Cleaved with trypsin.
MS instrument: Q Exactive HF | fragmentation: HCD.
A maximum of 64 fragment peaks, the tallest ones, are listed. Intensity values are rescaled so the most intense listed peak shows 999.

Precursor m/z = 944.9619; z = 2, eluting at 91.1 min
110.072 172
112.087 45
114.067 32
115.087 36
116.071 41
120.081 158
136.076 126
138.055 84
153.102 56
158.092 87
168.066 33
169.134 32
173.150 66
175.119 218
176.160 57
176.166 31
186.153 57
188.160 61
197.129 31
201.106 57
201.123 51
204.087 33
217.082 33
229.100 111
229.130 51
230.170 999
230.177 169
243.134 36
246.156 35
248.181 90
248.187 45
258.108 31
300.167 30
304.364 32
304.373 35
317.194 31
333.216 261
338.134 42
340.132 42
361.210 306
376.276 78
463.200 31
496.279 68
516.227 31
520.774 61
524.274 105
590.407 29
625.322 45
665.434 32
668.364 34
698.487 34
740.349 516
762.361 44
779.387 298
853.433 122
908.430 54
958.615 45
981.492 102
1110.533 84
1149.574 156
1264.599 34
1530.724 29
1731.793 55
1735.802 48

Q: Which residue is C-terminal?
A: R (arginine).

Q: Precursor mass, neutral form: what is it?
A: Multiplying (m/z − 1.00728) by 2 gives a neutral mass of 1887.909 Da.

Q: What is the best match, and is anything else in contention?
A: [TMT6plex]-MYTDIQEPMFSAAR
Reliability: 99%
Other candidates: -

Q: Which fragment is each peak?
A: imm. R-NH3 at 112.09, imm. F at 120.08, imm. Y at 136.08, y1-NH3 at 158.09, y1 at 175.12, internal-PM-CO at 201.11, internal-TD at 217.08, internal-PM at 229.10, y2-NH3 at 229.13, whole tag at 230.17, y2 at 246.16, internal-QE at 258.11, y3-NH3 at 300.17, y3 at 317.19, a1 at 333.22, b1 at 361.21, internal-PMFS at 463.20, a2 at 496.28, b2 at 524.27, b3 at 625.32, b4 at 740.35, y7-NH3 at 762.36, y7 at 779.39, b5 at 853.43, y8 at 908.43, b6 at 981.49, b7 at 1110.53, y10 at 1149.57, y11 at 1264.60

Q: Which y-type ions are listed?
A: y1, y2, y3, y7, y8, y10 and y11.

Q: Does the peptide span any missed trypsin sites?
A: No.